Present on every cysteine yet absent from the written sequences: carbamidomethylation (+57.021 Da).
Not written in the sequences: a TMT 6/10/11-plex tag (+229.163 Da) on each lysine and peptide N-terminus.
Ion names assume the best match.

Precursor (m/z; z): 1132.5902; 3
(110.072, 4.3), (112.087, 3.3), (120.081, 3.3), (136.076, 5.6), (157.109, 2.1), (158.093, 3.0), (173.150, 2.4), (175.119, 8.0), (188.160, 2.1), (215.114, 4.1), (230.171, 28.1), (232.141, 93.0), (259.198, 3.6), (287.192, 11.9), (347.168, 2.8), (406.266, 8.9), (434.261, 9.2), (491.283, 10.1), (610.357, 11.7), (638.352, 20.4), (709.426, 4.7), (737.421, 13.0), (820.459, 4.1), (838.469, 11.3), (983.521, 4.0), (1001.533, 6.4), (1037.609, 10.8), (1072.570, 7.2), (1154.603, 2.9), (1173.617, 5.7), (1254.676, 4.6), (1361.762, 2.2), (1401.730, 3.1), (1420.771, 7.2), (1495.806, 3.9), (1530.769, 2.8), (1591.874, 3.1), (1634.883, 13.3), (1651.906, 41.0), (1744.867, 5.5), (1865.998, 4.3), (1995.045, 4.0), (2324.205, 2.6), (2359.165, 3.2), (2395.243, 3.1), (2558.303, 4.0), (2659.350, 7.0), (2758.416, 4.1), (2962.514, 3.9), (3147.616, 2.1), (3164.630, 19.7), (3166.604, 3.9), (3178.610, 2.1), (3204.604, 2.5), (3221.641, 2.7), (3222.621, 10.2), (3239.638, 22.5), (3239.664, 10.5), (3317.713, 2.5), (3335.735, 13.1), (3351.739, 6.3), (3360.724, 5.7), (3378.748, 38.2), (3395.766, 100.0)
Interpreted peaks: parent at 3395.766 | y2 at 232.141 | y13 at 1651.906 | intact tag at 230.171 | b4 at 638.352 | b25 at 3164.630 | y13-17 at 1634.883 | b5 at 737.421 | b1 at 287.192 | a4 at 610.357 | b6 at 838.469 | y7 at 1037.609 | b3 at 491.283 | b2 at 434.261 | a2 at 406.266 | y1 at 175.119 | b8 at 1072.570 | y22 at 2659.350 | b7 at 1001.533 | b9 at 1173.617 | imm(Y) at 136.076 | b14 at 1744.867 | a5 at 709.426 | b10-18 at 1254.676 | imm(H) at 110.072 | y15 at 1865.998 | y23 at 2758.416 | y2-17 at 215.114 | b6-18 at 820.459 | y16 at 1995.045 | y21 at 2558.303 | b7-18 at 983.521 | y25 at 2962.514 | a1 at 259.198 | imm(R-17) at 112.087 | imm(F) at 120.081 | b20 at 2359.165 | b11 at 1401.730 | y20 at 2395.243 | y1-17 at 158.093 | b12 at 1530.769 | y3 at 347.168 | b26 at 3221.641 | y19 at 2324.205 | b26-17 at 3204.604 | y10-17 at 1361.762 | y1-18 at 157.109 | b25-17 at 3147.616
Candidate sequences:
- GFGFVTYATVEEVDAAMNARPHKVDGR - almost certain
Molecular formula: C145[13C]8H237N39[15N]2O44S
Precursor error: -0.3 ppm
Bonds covered: 16 of 26
Neutral mass: 3394.749 Da

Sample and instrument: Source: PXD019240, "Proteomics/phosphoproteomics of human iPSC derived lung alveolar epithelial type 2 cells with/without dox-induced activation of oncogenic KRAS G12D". The material is from Homo sapiens. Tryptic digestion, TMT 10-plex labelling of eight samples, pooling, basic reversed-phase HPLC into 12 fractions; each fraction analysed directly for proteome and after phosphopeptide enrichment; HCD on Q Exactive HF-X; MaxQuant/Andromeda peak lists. Sample details: strain: iPSC line with NKX2-1 GFP and SFTPC tdTomato reporters; material: iPSC-derived alveolar epithelial type 2 cells; genotype: doxycycline-inducible KRAS G12D in AAVS1; extract: whole proteome; tmt mix: doxycycline vs vehicle. The peptides come from proteins digested with trypsin. For these measurements the instrument was Q Exactive HF-X. These are deconvoluted peaks, so an ion of higher charge, the precursor included, can appear at its 1+ m/z.